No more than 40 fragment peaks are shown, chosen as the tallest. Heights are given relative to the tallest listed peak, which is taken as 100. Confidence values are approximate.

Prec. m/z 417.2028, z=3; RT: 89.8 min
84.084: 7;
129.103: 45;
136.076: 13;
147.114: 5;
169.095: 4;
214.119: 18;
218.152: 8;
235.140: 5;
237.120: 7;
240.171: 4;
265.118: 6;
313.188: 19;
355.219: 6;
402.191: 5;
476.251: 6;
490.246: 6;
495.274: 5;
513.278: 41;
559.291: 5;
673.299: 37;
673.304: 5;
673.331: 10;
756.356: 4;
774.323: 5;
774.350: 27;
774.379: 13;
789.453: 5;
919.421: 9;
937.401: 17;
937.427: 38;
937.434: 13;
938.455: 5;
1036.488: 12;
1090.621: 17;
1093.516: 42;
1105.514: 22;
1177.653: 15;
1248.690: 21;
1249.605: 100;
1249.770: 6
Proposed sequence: [+57.0215]-VGVYTC[+57.0215]GTHAK
Probability correct: 85%
Close rivals: other [15%]
Formula: C53H84N16O17S; Calculated mass: 1248.5921 Da; Bond coverage: 8 of 10; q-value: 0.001; Neutral mass: 1248.587 Da
Annotation:
129.10	a1
136.08	imm. Y
147.11	y1
214.12	b2
218.15	y2
265.12	internal-YT
313.19	b3
476.25	b4
495.27	y5-H2O
513.28	y5
559.29	b5-H2O
673.30	y6
756.36	y7-H2O
774.35	y7
919.42	y8-H2O
937.43	y8
1036.49	y9
1093.52	y10
1249.61	precursor

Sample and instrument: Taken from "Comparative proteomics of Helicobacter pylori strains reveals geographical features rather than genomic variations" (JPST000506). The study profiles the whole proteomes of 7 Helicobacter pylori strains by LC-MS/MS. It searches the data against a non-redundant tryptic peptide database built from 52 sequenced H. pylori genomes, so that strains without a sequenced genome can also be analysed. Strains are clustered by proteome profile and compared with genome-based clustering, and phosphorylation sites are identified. The peptides come from proteins digested with trypsin.